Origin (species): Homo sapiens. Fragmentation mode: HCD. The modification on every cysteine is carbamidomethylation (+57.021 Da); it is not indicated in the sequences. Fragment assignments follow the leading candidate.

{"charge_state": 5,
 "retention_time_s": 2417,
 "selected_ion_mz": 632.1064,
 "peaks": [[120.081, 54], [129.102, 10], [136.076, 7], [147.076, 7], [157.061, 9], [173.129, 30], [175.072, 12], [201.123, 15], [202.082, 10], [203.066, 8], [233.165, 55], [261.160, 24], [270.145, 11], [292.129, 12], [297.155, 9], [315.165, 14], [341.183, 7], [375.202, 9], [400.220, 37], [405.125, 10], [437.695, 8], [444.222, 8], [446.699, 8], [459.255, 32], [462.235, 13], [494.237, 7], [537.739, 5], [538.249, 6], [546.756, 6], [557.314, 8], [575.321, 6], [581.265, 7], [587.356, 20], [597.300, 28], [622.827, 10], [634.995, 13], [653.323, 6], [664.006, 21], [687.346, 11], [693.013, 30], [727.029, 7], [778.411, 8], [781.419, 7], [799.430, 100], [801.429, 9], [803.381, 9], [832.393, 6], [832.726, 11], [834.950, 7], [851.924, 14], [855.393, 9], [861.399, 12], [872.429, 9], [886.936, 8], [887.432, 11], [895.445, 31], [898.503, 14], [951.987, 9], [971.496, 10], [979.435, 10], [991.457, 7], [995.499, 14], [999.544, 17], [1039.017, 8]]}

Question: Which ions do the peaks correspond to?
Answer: 120.08 imm F, 129.10 y1-H2O+, 147.08 SS-CO internal, 157.06 SS-H2O internal, 173.13 SL-CO internal, 175.07 SS internal, 201.12 SL internal, 202.08 NS internal, 203.07 SD internal, 233.17 a2+, 261.16 b2+, 297.16 LNS-H2O internal, 315.17 LNS internal, 341.18 PDK internal, 375.20 b3+, 400.22 y8++, 405.13 SSDD internal, 444.22 b4-H2O+, 459.26 y5+, 462.24 b4+, 557.31 b5-H2O+, 575.32 b5+, 587.36 y6+, 597.30 y17+++, 635.00 y18+++, 664.01 y19+++, 693.01 y20+++, 781.42 y8-H2O+, 799.43 y8+, 803.38 y23+++, 832.39 y24+++, 832.73 y24+++ 13C, 851.92 y16++, 861.40 y25+++, 886.94 y17-NH3++, 887.43 y17-NH3++ 13C, 895.45 y17++, 898.50 y9+, 951.99 y18++, 979.44 b9+, 995.50 y19++, 999.54 y10+, 1039.02 y20++

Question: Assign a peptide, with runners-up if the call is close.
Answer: FLNSLSSDDTSSLSSNHDHLTVPDKPAGSK [confident, 99%]

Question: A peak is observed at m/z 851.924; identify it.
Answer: The peak at m/z 851.924 belongs to y16++, i.e. the last 16 residues (SNHDHLTVPDKPAGSK), charge 2+.

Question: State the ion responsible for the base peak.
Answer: The signal at m/z 799.430 is annotated y8+: the last 8 residues (PDKPAGSK), charge 1+.

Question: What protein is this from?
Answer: Interactor protein for cytohesin exchange factors 1 (IPCEF1, Q8WWN9), residues 269 to 298 (shared; other genes: 1).